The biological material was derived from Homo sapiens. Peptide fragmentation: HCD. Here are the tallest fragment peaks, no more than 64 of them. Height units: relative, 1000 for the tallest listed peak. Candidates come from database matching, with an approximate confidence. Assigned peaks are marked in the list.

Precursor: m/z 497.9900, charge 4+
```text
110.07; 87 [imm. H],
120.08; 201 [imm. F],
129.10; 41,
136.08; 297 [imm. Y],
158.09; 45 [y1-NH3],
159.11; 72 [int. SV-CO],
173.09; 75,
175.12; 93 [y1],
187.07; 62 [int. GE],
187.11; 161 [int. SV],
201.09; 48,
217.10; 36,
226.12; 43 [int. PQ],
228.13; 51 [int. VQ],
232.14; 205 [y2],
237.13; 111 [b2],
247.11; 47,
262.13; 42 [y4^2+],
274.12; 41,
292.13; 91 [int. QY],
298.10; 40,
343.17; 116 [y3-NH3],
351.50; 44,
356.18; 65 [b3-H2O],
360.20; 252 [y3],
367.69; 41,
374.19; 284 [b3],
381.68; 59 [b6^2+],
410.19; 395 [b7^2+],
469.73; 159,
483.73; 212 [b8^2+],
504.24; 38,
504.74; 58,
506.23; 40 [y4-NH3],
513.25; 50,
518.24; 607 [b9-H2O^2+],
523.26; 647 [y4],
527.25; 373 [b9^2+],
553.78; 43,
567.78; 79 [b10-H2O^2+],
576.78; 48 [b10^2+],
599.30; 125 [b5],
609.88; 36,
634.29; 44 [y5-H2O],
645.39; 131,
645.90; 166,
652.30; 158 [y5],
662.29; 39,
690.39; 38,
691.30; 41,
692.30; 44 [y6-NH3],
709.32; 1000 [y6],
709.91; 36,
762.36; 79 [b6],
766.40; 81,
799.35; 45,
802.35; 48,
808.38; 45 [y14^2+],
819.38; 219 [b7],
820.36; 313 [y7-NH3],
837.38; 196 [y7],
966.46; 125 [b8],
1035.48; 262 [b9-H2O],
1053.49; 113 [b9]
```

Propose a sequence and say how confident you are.
- VHHPQYGFSVQGEYQGR, probability 0.99

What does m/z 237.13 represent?
Identity of m/z 237.13: b2 - the first 2 residues (VH), charge 1+.